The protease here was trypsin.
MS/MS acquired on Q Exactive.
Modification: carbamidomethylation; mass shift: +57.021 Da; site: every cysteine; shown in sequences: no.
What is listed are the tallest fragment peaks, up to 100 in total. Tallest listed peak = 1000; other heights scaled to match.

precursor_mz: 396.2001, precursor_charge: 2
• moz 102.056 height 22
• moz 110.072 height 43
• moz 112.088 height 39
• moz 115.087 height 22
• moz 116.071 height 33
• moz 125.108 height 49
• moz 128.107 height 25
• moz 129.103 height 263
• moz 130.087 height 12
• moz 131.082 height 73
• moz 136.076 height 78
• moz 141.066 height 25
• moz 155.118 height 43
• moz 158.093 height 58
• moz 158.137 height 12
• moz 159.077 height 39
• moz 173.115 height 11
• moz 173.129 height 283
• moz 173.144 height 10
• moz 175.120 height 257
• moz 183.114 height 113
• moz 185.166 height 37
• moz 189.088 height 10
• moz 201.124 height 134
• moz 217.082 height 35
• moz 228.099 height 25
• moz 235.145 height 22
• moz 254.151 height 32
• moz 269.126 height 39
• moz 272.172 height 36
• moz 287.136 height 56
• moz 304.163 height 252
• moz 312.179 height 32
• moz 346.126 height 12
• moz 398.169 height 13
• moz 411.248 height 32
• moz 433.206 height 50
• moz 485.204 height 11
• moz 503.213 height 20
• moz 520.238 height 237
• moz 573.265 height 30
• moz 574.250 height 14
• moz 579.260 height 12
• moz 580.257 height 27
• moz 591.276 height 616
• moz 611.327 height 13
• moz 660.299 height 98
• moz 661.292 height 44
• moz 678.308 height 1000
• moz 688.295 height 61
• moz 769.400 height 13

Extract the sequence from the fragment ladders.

The neutral mass is 790.386 Da for the 2+ precursor at m/z 396.2001.

From a start of water plus a proton (19.018), the y ions read from the C-terminal end:
y1 175.120: +156.102 = R
y2 304.163: +129.043 = E
y3 433.206: +129.043 = E
y4 520.238: +87.032 = S
y5 591.276: +71.038 = A
y6 678.308: +87.032 = S
The last y ion falls 113.08 short of MH+, which corresponds to L/I

Peptide matched to the spectrum: LSASEER, computed mass 790.382 Da. Note that the steps do not separate L from I.

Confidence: near certain
Ion assignments:
678.308 → y_6
591.276 → y_5
173.129 → a_2
175.120 → y_1
304.163 → y_2
520.238 → y_4
201.124 → b_2
183.114 → b_2-H2O
660.299 → y_6-H2O
131.082 → internal SA-CO
158.093 → y_1-NH3
287.136 → y_2-NH3
433.206 → y_3
112.088 → R-NH3 immonium
159.077 → internal SA
217.082 → internal SE
254.151 → b_3-H2O
573.265 → y_5-H2O
141.066 → internal SA-H2O
102.056 → E immonium
503.213 → y_4-NH3
574.250 → y_5-NH3
346.126 → internal SEE
189.088 → internal SE-CO